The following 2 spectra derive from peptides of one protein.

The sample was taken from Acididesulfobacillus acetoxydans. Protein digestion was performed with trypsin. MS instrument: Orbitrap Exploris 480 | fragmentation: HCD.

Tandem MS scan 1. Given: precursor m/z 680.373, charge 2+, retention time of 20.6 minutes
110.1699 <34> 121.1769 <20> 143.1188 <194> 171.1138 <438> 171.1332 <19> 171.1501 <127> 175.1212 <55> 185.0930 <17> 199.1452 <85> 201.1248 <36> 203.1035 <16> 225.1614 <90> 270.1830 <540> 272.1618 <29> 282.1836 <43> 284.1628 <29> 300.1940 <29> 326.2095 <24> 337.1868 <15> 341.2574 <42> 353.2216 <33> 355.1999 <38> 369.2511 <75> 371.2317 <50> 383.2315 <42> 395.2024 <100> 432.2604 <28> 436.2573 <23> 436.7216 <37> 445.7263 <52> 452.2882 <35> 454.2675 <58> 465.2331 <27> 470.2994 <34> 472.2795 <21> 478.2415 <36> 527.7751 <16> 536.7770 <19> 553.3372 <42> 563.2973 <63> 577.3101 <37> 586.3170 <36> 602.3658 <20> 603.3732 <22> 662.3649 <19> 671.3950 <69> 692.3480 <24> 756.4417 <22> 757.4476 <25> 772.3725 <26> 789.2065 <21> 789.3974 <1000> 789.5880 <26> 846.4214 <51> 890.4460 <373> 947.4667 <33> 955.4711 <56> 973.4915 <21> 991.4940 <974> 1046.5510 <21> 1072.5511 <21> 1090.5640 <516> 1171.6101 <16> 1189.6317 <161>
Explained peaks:
  143.12 a2
  171.11 b2
  171.15 int VV-CO
  175.12 y1
  185.09 int TT-H2O
  199.15 int VV
  201.12 int VT
  203.10 int TT
  270.18 b3
  282.18 int VVT-H2O
  300.19 int VVT
  341.26 a4
  369.25 b4
  395.20 y7^2
  432.26 y4
  436.72 y8-H2O^2
  445.73 y8^2
  452.29 b5-H2O
  470.30 b5
  536.78 y10-H2O^2
  553.34 b6-H2O
  563.30 y5
  586.32 y11-H2O^2
  692.35 y6
  772.37 y7-NH3
  789.40 y7
  890.45 y8
  973.49 y9-H2O
  991.49 y9
  1072.55 y10-H2O
  1090.56 y10
  1189.63 y11
Top hit: AVVVTTPEMSAVR
Chance of being right: 99%

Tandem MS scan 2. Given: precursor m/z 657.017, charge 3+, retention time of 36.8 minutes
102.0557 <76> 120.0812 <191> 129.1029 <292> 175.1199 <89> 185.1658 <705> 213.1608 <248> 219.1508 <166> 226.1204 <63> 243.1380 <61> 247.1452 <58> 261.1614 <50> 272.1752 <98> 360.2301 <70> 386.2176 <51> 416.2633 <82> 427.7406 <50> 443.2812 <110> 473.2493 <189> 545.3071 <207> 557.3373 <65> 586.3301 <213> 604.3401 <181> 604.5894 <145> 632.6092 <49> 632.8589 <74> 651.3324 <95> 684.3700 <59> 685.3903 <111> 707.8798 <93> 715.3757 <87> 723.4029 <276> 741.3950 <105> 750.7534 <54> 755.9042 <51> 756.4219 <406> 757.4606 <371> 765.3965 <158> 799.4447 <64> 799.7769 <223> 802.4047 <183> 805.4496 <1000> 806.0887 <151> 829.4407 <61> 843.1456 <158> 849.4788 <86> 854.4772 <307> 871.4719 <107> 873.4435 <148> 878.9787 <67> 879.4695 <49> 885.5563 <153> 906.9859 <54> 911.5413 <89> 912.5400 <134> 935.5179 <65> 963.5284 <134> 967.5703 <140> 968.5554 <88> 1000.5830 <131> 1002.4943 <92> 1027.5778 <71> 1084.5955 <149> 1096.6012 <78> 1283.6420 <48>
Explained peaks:
  102.06 E immonium
  175.12 y1
  272.18 y2
  386.22 y3
  427.74 b8^2
  473.25 y4
  586.33 y5
  651.33 precursor-NH3^3
  684.37 b6
  715.38 y6
  741.40 b7
  756.42 y14^2
  802.40 y7
  854.48 b8
  873.44 y8
  967.57 b9
  1002.49 y9
  1096.60 b10
Top hit: DADRIIGLLEASELSNPR
Chance of being right: 99%
Probably co-isolated: VIFVNKLDRENANLDKVLEQLR [z=4] - b2 213.16, b3 360.23, y3 416.26, y4 545.31, y6 757.46, y7 885.56, y8 1000.58

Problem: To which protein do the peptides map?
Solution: Septum site-determining protein MinD (DEACI_0055, A0A8S0VVG4).

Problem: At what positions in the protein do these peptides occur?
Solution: AVVVTTPEMSAVR (138-150), DADRIIGLLEASELSNPR (151-168).

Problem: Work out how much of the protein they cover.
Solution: Covered residues: 31/264 (12%).